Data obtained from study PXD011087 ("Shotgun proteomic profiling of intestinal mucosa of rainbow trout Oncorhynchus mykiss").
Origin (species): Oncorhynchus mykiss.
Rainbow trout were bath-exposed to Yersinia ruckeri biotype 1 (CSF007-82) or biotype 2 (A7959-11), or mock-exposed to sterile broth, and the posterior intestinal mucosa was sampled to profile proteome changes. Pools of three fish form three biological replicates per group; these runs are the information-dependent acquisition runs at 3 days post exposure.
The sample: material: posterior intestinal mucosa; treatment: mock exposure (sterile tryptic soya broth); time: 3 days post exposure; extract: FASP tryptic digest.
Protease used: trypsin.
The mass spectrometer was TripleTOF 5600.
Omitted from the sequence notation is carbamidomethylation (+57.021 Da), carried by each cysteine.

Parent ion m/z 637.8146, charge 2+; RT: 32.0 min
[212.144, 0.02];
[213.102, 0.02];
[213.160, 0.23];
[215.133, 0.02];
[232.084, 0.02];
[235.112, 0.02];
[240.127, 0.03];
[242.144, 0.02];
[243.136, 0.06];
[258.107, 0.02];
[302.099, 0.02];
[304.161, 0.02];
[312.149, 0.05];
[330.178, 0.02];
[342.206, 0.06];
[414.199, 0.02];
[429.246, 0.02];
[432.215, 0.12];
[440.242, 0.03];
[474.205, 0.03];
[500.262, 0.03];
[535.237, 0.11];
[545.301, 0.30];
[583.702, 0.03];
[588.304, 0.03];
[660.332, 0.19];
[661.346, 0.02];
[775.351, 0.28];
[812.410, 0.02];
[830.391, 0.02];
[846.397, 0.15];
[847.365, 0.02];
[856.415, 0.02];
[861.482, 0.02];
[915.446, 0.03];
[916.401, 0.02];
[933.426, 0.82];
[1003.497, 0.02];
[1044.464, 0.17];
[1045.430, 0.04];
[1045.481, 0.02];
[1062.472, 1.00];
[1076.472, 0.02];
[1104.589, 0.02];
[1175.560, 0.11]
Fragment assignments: 1062.472 y9 | 933.426 y8 | 545.301 y4 | 775.351 y6 | 213.160 b2 | 660.332 y5 | 1044.464 y9-18 | 846.397 y7 | 432.215 y3 | 1175.560 y10 | 243.136 int. LE | 342.206 b3 | 1045.430 y9-17 | 500.262 b5 | 258.107 int. QE | 302.099 int. ADD | 304.161 y2 | 916.401 y8-17
Proposed peptide: VLESADDIQER
Confidence in the match: 99%
Modifications: none; Monoisotopic mass: 1273.6150 Da; Order not fixed by the main ion series: E10-R11